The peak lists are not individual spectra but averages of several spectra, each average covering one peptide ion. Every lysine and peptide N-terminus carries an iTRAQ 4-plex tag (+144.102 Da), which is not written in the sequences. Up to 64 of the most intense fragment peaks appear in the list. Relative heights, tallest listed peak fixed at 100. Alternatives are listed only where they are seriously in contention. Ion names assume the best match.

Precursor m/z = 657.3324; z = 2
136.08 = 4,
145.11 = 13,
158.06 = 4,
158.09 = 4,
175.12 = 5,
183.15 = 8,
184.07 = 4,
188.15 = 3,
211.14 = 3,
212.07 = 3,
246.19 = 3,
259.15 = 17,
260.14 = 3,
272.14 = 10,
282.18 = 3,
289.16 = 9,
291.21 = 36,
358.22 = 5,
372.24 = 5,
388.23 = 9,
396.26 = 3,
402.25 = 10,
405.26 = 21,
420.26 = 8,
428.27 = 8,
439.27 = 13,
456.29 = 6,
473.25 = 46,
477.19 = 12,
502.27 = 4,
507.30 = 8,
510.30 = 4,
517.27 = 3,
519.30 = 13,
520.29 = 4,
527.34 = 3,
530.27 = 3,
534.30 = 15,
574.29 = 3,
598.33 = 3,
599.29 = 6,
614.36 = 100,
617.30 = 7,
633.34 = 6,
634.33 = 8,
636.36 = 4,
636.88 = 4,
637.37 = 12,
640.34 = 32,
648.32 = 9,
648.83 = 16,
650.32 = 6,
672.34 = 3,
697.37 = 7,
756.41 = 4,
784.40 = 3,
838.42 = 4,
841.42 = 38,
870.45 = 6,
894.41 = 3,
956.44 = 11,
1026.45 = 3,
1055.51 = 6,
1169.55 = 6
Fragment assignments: 291.21 y1 +K; 420.26 y2 +E; 534.30 y3 +N; 697.37 y4 +Y; 784.40 y5 +S; 841.42 y6 +G; 956.44 y7 +D; 1055.51 y8 +V; 259.15 b1 +N; 358.22 b2 +V; 473.25 b3 +D; 530.27 b4 +G; 617.30 b5 +S; 894.41 b7 +YN; 402.25 y2-H2O; 517.27 y3-NH3; 599.29 b5-H2O; 502.27 a4; 648.32 parent-H2O++; 648.83 parent-NH3++; 136.08 Imm-Y; 145.11 cleaved tag
Best match: NVDGSYNEK
Certainty: confident, 99%
Runners-up: n/a
PTMs: only the fixed ones
Intensity explained: 42%
Bonds covered: 8 of 8
Residues the ladder does not order: none

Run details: The sample is from Plasmodium falciparum. Fragmentation by HCD.